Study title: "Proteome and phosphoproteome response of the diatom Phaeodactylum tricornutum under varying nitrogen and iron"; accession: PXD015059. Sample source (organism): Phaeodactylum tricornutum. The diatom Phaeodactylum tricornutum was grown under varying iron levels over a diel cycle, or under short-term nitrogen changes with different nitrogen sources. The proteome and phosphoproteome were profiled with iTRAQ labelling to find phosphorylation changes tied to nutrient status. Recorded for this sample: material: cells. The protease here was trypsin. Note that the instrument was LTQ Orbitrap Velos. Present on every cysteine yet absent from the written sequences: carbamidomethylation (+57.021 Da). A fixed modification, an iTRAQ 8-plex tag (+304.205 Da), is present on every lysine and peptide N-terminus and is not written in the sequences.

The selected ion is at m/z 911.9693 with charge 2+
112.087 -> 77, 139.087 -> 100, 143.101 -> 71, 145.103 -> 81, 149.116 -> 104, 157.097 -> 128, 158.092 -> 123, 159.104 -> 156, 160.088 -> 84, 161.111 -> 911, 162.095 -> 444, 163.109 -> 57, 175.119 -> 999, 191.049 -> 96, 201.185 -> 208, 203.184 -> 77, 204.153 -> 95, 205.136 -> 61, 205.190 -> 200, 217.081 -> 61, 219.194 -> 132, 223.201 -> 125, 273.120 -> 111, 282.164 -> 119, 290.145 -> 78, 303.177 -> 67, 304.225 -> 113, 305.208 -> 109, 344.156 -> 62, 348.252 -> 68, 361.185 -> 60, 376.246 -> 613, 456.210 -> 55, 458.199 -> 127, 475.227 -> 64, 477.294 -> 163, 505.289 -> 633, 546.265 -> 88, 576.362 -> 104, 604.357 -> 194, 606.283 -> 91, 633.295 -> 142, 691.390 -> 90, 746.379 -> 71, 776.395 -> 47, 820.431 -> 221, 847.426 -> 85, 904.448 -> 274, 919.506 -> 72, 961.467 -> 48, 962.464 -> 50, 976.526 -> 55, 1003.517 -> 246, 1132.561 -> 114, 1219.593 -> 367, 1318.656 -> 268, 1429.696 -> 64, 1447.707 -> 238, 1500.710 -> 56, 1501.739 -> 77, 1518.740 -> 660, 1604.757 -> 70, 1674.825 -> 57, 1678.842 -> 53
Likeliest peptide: AEVSQ(deam)VGTISANADR
Confidence: 99%
Formula: C68[13C]7H127N22[15N]O29; Monoisotopic mass: 1821.9375 Da; Cleavages seen: 14 of 14; Protein's organism: Phaeodactylum tricornutum; Stretches of unproven order: none
Fragment annotation: [(175.119, "y(1)"), (505.289, "b(2)"), (376.246, "b(1)"), (1219.593, "y(12)"), (904.448, "y(9)"), (1318.656, "y(13)"), (1003.517, "y(10)"), (1447.707, "y(14)"), (820.431, "b(5)"), (604.357, "b(3)"), (477.294, "a(2)"), (633.295, "y(6)"), (157.097, "int VG"), (458.199, "y(4)-NH3"), (158.092, "y(1)-NH3"), (1132.561, "y(11)"), (273.120, "y(2)-NH3"), (576.362, "a(3)"), (691.390, "b(4)"), (546.265, "y(5)"), (847.426, "y(8)"), (290.145, "y(2)"), (112.087, "Imm-R-NH3"), (919.506, "b(6)"), (746.379, "y(7)"), (348.252, "a(1)"), (1429.696, "y(14)-H2O"), (475.227, "y(4)"), (344.156, "y(3)-NH3"), (217.081, "int SQ(deam)"), (361.185, "y(3)"), (976.526, "b(7)")]